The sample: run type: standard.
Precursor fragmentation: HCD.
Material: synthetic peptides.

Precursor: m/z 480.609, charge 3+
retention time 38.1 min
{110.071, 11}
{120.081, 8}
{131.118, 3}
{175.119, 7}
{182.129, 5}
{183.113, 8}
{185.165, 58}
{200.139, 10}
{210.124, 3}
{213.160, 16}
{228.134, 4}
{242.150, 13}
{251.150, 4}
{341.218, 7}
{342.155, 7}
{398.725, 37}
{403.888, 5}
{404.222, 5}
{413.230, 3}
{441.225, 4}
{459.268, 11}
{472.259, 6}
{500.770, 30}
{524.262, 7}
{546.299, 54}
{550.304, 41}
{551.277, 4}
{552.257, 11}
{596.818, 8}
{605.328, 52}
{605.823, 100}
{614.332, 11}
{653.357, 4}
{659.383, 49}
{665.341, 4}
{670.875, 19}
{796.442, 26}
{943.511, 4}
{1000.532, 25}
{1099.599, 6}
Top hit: VLQVGFHLSGNIR
Reliability: very strong
Modified residues: none
Elemental formula: C65H106N20O17
Calculated mass: 1438.8045 Da
Explained intensity: 90%
Bond coverage: 10 of 12
Peaks accounted for: 110.07 H immonium, 120.08 F immonium, 175.12 y_1, 185.17 a_2, 200.14 int. QV-28, 213.16 b_2, 228.13 int. QV, 242.15 int. LQ, 251.15 int. HL, 341.22 b_3, 342.16 int. GFH, 398.73 y_7^2+, 441.23 int. VGFH, 459.27 y_4, 472.26 y_8^2+, 500.77 y_9^2+, 546.30 y_5, 550.30 y_10^2+, 605.33 y_11-18^2+, 605.82 y_11-17^2+, 614.33 y_11^2+, 659.38 y_6, 670.88 y_12^2+, 796.44 y_7, 943.51 y_8, 1000.53 y_9, 1099.60 y_10